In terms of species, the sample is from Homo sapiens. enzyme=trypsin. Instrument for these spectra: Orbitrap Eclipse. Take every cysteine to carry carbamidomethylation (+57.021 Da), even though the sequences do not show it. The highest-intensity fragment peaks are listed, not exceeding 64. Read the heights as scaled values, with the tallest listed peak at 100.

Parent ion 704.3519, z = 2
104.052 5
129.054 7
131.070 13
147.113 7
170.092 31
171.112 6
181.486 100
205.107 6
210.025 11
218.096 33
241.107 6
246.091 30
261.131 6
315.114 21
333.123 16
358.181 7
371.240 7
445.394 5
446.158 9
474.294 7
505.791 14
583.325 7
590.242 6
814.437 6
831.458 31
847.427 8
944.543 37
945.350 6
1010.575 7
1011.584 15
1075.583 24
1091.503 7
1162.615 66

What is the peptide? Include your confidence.
NMSMLQTQDLVK (almost certain)

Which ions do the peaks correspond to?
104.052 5 M immonium
129.054 7 ?
131.070 13 ?
147.113 7 y1
170.092 31 ?
171.112 6 ?
181.486 100 ?
205.107 6 ?
210.025 11 ?
218.096 33 a2
241.107 6 ?
246.091 30 b2
261.131 6 ?
315.114 21 b3-H2O
333.123 16 b3
358.181 7 ?
371.240 7 ?
445.394 5 ?
446.158 9 b4-H2O
474.294 7 y4
505.791 14 ?
583.325 7 ?
590.242 6 ?
814.437 6 y7-NH3
831.458 31 y7
847.427 8 ?
944.543 37 y8
945.350 6 ?
1010.575 7 ?
1011.584 15 ?
1075.583 24 y9
1091.503 7 ?
1162.615 66 y10

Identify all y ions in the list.
y1, y4, y7, y8, y9 and y10.

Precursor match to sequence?
The error is -0.4 ppm relative to the theoretical m/z of 704.3522.